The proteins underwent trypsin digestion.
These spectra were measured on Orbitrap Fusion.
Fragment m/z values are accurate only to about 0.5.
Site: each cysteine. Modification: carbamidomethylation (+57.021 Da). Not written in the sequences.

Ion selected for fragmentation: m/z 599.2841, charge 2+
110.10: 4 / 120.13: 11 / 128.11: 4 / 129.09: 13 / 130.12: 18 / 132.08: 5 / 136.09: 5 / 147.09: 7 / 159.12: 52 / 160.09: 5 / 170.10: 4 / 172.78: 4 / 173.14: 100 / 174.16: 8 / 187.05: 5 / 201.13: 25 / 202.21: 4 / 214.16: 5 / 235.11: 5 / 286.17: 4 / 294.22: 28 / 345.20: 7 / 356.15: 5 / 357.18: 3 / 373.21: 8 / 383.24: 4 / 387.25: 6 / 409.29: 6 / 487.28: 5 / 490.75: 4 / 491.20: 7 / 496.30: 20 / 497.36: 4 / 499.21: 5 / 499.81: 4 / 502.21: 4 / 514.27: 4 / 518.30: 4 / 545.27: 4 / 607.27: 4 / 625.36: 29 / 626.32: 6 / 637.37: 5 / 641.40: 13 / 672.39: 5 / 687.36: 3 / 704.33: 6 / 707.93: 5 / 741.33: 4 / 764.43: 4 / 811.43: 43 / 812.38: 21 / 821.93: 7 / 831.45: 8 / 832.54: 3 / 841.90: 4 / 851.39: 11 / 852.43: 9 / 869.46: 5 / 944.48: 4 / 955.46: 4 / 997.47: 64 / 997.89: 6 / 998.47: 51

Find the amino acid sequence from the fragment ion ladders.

Precursor m/z 599.2841 at 2+ works out to 1196.554 Da neutral mass.

y ladder as read from the C-terminus, with water plus a proton (19.018) as the base:
y1 147.09: +128.07 = K/Q
y2 294.22: +147.13 = F
y3 409.29: +115.07 = D
y4 496.30: +87.01 = S
y5 625.36: +129.06 = E
y6 811.43: +186.07 = W
y7 997.47: +186.04 = W
End of the y ladder to MH+: 200.09 = maybe A + E, or L/I + S, or T + V; order not shown

Beginning at a proton (1.007), read the b ions from the N-terminus:
b2 201.13: +200.12 = maybe A + E, or L/I + S, or T + V; order not shown
b3 387.25: +186.12 = W

What the steps support is [gap 200.12]WWESDF(K/Q); they leave the rest open.

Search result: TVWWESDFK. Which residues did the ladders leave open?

The gap of 200.12 is TV, calculated 200.116.
Its calculated mass is 1196.550 Da, and the precursor gives 1196.554.

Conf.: very high
Peak identities:
  120.13 imm(F)
  129.09 y1-H2O
  130.12 y1-NH3
  147.09 y1
  159.12 imm(W)
  173.14 a2
  201.13 b2
  294.22 y2
  387.25 b3
  409.29 y3
  496.30 y4
  497.36 y4+i
  499.21 y7(2+)
  545.27 a4
  607.27 y5-H2O
  625.36 y5
  626.32 y5+i
  811.43 y6
  812.38 y6+i
  997.47 y7